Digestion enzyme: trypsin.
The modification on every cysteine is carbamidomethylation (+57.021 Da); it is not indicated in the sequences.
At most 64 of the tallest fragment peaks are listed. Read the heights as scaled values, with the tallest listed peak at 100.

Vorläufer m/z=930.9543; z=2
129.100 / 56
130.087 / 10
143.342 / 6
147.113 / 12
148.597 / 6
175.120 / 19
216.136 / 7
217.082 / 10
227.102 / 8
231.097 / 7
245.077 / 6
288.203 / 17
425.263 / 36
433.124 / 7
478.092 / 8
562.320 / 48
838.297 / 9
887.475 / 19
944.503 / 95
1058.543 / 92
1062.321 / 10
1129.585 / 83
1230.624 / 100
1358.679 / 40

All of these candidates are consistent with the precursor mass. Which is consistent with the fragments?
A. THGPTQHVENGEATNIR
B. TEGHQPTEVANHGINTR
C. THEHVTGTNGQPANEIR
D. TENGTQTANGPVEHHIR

Answer: D, TENGTQTANGPVEHHIR.

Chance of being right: 0.99
Labelled peaks: [(175.120, "y1"), (231.097, "b2"), (288.203, "y2"), (425.263, "y3"), (562.320, "y4"), (887.475, "y7"), (944.503, "y8"), (1058.543, "y9"), (1129.585, "y10"), (1230.624, "y11"), (1358.679, "y12")]